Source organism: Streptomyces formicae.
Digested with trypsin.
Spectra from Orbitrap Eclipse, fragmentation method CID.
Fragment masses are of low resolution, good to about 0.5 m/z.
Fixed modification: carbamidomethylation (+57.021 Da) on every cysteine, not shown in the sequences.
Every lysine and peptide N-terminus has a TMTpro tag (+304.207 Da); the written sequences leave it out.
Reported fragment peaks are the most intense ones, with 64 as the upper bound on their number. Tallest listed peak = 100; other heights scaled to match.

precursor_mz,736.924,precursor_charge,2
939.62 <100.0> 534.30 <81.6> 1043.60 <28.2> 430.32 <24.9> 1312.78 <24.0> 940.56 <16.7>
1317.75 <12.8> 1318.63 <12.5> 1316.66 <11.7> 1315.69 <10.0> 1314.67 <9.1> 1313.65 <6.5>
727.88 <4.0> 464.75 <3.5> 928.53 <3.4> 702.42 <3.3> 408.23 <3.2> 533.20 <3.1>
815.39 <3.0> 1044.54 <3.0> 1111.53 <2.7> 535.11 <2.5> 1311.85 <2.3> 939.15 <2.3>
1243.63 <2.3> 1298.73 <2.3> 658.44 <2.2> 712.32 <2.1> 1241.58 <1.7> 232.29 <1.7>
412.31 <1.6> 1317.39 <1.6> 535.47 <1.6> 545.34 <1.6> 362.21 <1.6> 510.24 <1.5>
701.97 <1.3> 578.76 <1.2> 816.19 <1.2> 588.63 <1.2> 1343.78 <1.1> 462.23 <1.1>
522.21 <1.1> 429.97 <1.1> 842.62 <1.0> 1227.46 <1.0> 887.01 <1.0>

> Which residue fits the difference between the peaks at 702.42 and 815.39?
The peaks are 112.97 apart, matching leucine or isoleucine (L/I) with residue mass 113.08.

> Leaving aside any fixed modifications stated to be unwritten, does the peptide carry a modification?
No, there is none to report.

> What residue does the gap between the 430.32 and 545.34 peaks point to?
They sit 115.02 apart, and that matches aspartate (D) (residue mass 115.03).

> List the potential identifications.
1) GGDPALLDLAAR, probability 99%

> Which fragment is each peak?
430.32 [y4] | 545.34 [y5 +D] | 658.44 [y6 +L] | 939.62 [y9 +PAL] | 1111.53 [y11 +GD] | 362.21 [b1 +G] | 534.30 [b3 +GD] | 702.42 [b5 +PA] | 815.39 [b6 +L] | 928.53 [b7 +L] | 1043.60 [b8 +D] | 1298.73 [b11 +LAA] | 412.31 [y4-H2O] | 727.88 [parent-H2O++] | 535.11 [b3 isotope] | 816.19 [b6 isotope] | 940.56 [y9 isotope] | 1044.54 [b8 isotope]